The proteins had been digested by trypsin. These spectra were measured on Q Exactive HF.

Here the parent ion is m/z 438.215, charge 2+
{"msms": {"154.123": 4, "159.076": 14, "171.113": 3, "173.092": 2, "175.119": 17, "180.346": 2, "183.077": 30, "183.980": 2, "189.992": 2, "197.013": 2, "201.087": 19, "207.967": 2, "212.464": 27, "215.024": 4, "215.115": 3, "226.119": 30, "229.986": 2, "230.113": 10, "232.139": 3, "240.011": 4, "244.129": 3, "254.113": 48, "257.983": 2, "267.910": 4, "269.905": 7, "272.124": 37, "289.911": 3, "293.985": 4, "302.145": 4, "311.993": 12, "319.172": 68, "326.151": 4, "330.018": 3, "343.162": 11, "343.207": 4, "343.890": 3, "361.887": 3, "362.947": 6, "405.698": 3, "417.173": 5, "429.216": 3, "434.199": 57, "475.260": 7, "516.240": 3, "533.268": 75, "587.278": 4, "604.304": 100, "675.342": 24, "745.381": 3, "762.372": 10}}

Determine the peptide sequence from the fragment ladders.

A precursor at m/z 438.215 with charge 2+ means a neutral mass of 874.415 Da.

y series (read from the C-terminus; start 19.018, water plus a proton):
y1 175.119: +156.101 = R
y2 232.139: +57.020 = G
y3 319.172: +87.033 = S
y4 434.199: +115.027 = D
y5 533.268: +99.069 = V
y6 604.304: +71.036 = A
y7 675.342: +71.038 = A
y8 762.372: +87.030 = S
Last y ion to MH+: 113.05 = A with the terminal +42.01

From the N-terminus, the b series, with one proton (1.007) as its origin:
b2 201.087: +200.080 = possibly A + E, or C + P
b3 272.124: +71.037 = A
b4 343.162: +71.038 = A

The sequence assigned to this spectrum is (+42.01)-ASAAVDSGR, and its computed mass is 874.414 Da.

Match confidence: 0.99
Assigned peaks: {"y1": 175.12, "y2": 232.14, "y3": 319.17, "y4": 434.20, "y5": 533.27, "y6": 604.30, "y7": 675.34, "y8": 762.37, "b2": 201.09, "b3": 272.12, "b4": 343.16, "y2-NH3": 215.12, "y3-NH3": 302.15, "y4-NH3": 417.17, "y5-NH3": 516.24, "y6-NH3": 587.28, "b2-H2O": 183.08, "b3-H2O": 254.11, "a2": 173.09, "a3": 244.13, "int. SA": 159.08, "int. AV": 171.11, "int. SAA": 230.11}